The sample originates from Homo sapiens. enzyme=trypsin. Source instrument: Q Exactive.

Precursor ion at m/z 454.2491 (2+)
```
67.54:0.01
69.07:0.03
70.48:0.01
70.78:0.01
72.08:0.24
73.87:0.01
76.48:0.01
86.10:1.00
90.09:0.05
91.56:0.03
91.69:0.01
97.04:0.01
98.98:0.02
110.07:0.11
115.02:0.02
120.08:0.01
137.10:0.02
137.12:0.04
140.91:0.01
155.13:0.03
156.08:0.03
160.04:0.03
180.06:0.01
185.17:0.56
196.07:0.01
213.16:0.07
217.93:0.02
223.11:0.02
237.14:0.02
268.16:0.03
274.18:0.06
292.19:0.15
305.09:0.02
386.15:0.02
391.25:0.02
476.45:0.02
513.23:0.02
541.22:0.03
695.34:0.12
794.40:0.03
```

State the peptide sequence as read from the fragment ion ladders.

Precursor (2+) at m/z 454.2491: neutral mass 906.484 Da.

y-ion ladder, read starting at the C-terminus, from H2O plus a proton (19.018):
y1 155.13: +136.11 = K(+8.01)
y2 292.19: +137.06 = H
y3 391.25: +99.06 = V
y 695.34: +304.09 = a gap, not read here
y 794.40: +99.06 = V
From the end of the y ladder to the whole peptide (MH+): 113.09 = L/I

That gives LV(304.09 Da)VHK[Label:13C(6)15N(2)]; these steps do not settle the rest. Any L could be I.

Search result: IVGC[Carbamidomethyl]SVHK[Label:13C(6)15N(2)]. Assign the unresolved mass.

- GC[Carbamidomethyl]S: calculated 304.084, observed 304.09
Calculated mass 906.484 Da; observed 906.484 Da.

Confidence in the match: high
Matched peaks: {"y1": 155.13, "y2": 292.19, "y3": 391.25, "y6": 695.34, "y7": 794.40, "b2": 213.16, "y1-18": 137.12, "y2-18": 274.18, "a2": 185.17, "internal-VH": 237.14, "immonium V": 72.08, "immonium L/I": 86.10, "immonium H": 110.07}